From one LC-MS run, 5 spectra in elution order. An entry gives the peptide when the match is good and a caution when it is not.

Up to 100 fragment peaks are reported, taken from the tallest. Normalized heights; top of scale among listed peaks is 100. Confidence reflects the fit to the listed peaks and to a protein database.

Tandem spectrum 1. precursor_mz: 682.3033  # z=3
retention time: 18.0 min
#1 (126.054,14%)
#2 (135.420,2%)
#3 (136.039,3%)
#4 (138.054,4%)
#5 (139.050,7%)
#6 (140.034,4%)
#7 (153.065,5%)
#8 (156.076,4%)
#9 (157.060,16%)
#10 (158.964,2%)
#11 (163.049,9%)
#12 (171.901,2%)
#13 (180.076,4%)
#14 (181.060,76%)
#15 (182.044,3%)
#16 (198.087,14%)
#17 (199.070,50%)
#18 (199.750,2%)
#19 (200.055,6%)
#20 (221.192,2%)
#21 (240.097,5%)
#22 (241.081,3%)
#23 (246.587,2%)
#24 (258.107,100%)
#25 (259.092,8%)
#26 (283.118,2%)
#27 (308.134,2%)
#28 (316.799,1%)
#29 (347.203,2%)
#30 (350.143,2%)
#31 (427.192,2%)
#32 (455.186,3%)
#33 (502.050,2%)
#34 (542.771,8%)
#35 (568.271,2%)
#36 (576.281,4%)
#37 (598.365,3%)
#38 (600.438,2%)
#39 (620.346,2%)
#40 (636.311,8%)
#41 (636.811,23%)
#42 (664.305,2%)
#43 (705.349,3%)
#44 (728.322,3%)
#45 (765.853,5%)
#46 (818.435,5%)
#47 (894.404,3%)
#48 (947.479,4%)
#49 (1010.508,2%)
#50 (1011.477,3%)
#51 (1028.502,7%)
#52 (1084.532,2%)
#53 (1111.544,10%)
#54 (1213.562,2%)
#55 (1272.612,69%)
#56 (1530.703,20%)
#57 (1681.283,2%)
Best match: QEEEMVFEGIPTGYEMR
Probability: 60%
Precursor neutral mass: 2043.888 Da
Identified fragments: 427.19 (y7++) | 894.40 (y15++) | 258.11 (b2) | 240.10 (b2-H2O) | 241.08 (b2-NH3)

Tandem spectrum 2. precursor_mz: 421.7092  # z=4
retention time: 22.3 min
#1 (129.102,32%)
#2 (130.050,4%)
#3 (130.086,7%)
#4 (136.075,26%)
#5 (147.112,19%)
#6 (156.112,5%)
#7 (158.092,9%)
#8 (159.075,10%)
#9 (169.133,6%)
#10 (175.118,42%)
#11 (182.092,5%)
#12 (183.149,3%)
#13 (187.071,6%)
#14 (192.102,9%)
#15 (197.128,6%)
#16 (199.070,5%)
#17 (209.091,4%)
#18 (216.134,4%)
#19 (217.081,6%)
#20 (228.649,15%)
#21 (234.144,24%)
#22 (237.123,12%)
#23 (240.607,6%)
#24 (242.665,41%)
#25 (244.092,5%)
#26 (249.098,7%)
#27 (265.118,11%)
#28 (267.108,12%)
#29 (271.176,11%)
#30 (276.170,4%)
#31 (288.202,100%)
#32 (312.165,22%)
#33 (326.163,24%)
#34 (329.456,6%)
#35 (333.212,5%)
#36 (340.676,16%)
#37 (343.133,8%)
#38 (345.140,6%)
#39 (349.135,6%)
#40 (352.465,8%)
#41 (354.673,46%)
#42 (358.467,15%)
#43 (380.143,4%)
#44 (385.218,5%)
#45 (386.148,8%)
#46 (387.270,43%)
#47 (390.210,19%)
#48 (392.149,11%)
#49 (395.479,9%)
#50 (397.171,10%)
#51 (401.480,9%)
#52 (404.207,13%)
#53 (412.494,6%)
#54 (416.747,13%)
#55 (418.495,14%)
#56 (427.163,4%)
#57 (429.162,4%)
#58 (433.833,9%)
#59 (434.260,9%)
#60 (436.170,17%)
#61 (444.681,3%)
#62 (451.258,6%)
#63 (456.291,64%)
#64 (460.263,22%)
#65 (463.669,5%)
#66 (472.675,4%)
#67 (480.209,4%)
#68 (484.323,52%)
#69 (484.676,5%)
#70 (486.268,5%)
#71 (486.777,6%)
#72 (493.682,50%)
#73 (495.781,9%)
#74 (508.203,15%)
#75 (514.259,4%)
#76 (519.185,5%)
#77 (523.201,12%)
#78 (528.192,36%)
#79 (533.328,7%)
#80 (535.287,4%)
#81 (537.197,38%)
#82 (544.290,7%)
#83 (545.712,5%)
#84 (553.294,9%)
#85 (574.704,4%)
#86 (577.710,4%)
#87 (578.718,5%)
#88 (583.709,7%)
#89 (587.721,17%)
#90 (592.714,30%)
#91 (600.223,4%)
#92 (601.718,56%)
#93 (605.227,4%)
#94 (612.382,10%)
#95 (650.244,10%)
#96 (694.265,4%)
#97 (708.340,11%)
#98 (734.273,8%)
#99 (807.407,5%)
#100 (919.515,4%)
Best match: YTDQADASGNKVTVSK
Probability: 99%
Calculated mass: 1682.8111 Da; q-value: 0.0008; Taxon: Nitrososphaera viennensis; Precursor neutral mass: 1682.808 Da
Identified fragments: 147.11 (y1) | 234.14 (y2) | 333.21 (y3) | 434.26 (y4) | 533.33 (y5) | 416.75 (y8++) | 919.52 (y9) | 460.26 (y9++) | 495.78 (y10++) | 553.29 (y11++) | 265.12 (b2) | 380.14 (b3) | 508.20 (b4) | 694.27 (b6) | 129.10 (y1-H2O) | 130.09 (y1-NH3) | 216.13 (y2-H2O) | 451.26 (y9-H2O++) | 486.78 (y10-H2O++) | 544.29 (y11-H2O++) | 237.12 (a2) | 480.21 (a4) | 136.08 (Imm-Y)
Likely co-fragmented peptide: LRDEHGVPLAR [z=3] - 175.12 (y1) | 385.22 (b3) | 456.29 (y4) | 514.26 (b4) | 612.38 (y6) | 708.34 (b6) | 807.41 (b7)

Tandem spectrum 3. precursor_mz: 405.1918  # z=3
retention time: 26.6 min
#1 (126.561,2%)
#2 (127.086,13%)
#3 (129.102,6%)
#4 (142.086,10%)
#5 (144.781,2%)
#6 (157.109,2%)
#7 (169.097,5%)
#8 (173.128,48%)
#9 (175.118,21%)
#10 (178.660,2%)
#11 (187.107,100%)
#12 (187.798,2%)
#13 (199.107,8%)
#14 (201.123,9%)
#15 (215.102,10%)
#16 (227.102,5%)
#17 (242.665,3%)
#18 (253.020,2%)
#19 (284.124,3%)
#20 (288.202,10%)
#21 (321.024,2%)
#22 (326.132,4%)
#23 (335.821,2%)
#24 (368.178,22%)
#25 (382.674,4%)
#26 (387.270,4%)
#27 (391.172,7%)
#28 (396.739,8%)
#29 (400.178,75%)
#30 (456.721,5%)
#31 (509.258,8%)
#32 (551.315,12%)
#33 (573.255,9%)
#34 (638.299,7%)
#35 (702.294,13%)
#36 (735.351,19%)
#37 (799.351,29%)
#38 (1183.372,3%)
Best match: DVSLPENM[+15.9949]HR
Probability: 99%
Calculated mass: 1212.5557 Da; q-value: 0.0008; Taxon: Nitrososphaera viennensis; Precursor neutral mass: 1212.554 Da
Identified fragments: 175.12 (y1) | 573.26 (y4) | 702.29 (y5) | 799.35 (y6) | 400.18 (y6++) | 456.72 (y7++) | 215.10 (b2) | 157.11 (y1-H2O) | 509.26 (y4-CH4SO) | 638.30 (y5-CH4SO) | 735.35 (y6-CH4SO) | 368.18 (y6-CH4SO++) | 391.17 (y6-H2O++) | 284.12 (b3-H2O) | 187.11 (a2) | 173.13 (internal SL-CO) | 199.11 (internal PE-CO) | 201.12 (internal SL) | 227.10 (internal PE)

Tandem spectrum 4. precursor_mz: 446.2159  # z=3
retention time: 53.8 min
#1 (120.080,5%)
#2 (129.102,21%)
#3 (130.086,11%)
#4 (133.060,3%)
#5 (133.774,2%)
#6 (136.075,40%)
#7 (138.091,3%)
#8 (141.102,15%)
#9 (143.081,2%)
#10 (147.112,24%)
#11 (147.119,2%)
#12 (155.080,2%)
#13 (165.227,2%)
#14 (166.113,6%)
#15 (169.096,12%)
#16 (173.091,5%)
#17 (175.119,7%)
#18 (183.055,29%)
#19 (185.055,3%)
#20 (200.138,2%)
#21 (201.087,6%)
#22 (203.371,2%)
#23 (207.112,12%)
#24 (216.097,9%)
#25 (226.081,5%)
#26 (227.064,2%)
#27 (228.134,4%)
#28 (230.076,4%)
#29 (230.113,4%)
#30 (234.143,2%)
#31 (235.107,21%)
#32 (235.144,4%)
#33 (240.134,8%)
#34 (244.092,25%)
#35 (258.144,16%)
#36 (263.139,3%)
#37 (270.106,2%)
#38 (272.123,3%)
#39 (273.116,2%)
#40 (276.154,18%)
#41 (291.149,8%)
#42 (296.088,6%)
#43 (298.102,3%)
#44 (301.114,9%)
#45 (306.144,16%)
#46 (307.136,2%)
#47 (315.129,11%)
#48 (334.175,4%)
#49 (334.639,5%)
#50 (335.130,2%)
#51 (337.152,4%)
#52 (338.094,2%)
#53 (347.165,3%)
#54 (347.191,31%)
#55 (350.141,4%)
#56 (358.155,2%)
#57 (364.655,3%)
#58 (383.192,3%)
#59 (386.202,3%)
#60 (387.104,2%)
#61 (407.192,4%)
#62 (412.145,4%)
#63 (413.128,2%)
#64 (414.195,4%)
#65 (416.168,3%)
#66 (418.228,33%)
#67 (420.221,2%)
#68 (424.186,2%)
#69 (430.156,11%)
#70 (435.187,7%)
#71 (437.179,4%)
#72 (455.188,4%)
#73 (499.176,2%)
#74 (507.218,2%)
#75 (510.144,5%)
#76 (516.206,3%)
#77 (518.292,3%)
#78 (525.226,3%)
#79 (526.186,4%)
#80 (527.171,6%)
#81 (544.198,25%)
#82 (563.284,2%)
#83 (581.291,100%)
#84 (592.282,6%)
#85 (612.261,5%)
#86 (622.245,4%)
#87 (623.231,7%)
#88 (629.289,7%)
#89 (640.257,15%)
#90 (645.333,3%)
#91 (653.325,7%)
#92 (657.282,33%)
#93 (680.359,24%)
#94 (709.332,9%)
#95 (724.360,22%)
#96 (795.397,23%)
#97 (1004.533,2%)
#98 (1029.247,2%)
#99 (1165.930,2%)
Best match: NEADNLVYAAEK
Probability: 99%
Calculated mass: 1335.6307 Da; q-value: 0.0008; Taxon: Nitrososphaera viennensis; Precursor neutral mass: 1335.626 Da
Identified fragments: 147.11 (y1) | 276.15 (y2) | 347.19 (y3) | 418.23 (y4) | 581.29 (y5) | 291.15 (y5++) | 680.36 (y6) | 244.09 (b2) | 315.13 (b3) | 430.16 (b4) | 544.20 (b5) | 657.28 (b6) | 129.10 (y1-H2O) | 130.09 (y1-NH3) | 258.14 (y2-H2O) | 563.28 (y5-H2O) | 226.08 (b2-H2O) | 227.06 (b2-NH3) | 298.10 (b3-NH3) | 412.15 (b4-H2O) | 413.13 (b4-NH3) | 526.19 (b5-H2O) | 527.17 (b5-NH3) | 640.26 (b6-NH3) | 216.10 (a2) | 516.21 (a5) | 629.29 (a6) | 143.08 (internal AA) | 173.09 (internal EA-CO) | 200.14 (internal NL-CO) | 201.09 (internal EA) | 207.11 (internal YA-CO) | 228.13 (internal NL) | 230.08 (internal DN) | 235.11 (internal YA) | 235.14 (internal VY-CO) | 263.14 (internal VY) | 272.12 (internal AAE) | 301.11 (internal ADN) | 306.14 (internal YAA) | 334.18 (internal VYA) | 414.20 (internal ADNL) | 435.19 (internal YAAE) | 136.08 (Imm-Y)

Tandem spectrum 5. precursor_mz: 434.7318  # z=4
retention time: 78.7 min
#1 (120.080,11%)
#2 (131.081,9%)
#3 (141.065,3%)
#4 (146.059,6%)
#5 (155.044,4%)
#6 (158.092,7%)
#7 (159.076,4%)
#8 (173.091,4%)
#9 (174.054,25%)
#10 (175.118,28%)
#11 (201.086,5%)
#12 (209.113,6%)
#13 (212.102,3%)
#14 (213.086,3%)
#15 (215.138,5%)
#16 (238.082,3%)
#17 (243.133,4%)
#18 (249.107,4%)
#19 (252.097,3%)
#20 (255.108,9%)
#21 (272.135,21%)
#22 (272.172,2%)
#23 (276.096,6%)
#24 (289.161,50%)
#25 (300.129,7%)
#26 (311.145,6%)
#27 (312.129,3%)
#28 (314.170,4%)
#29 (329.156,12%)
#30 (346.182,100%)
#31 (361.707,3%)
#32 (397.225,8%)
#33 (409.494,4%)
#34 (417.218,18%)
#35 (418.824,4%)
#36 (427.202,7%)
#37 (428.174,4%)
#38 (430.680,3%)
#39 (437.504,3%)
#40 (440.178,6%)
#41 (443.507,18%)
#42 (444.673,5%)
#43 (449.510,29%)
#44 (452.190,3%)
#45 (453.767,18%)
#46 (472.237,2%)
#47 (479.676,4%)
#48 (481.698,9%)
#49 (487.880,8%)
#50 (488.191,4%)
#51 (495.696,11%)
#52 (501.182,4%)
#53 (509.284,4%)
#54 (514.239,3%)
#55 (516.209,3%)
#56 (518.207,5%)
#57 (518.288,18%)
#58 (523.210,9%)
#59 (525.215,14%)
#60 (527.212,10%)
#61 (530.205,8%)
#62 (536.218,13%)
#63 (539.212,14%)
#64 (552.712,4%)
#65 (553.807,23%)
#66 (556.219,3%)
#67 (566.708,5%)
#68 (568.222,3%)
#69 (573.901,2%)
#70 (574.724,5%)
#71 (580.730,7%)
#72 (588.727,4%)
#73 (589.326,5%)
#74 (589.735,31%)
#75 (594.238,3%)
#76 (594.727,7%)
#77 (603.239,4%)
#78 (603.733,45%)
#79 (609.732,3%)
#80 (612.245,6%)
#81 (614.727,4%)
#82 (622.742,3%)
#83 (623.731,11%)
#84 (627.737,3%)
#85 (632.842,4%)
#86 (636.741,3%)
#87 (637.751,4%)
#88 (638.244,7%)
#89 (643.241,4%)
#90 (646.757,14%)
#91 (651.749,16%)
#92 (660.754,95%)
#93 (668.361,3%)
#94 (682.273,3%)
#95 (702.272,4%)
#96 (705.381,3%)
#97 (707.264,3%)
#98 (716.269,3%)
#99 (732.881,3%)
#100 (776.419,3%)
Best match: SAIEASAAELAFFRPR
Probability: 99%
Calculated mass: 1734.9053 Da; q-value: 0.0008; Taxon: Nitrososphaera viennensis; Precursor neutral mass: 1734.898 Da
Identified fragments: 175.12 (y1) | 272.17 (y2) | 361.71 (y5++) | 397.23 (y6++) | 453.77 (y7++) | 518.29 (y8++) | 553.81 (y9++) | 589.33 (y10++) | 632.84 (y11++) | 668.36 (y12++) | 159.08 (b2) | 472.24 (b5) | 732.88 (b14++) | 158.09 (y1-NH3) | 705.38 (y5-NH3) | 776.42 (y6-NH3) | 509.28 (y8-H2O++) | 141.07 (b2-H2O) | 131.08 (a2) | 120.08 (Imm-F)

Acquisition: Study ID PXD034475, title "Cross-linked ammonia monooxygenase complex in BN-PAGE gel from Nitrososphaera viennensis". This sample is of Nitrososphaera viennensis EN76 origin. Sample details: strain: EN76; material: membrane protein complex (ammonia monooxygenase band); treatment: DSSO cross-linking; medium: freshwater medium with ammonium chloride and pyruvate, continuous culture; extract: DDM membrane extract, BN-PAGE band 7. Digestion protease: trypsin. Fragment spectra were generated by HCD and measured on Q Exactive HF.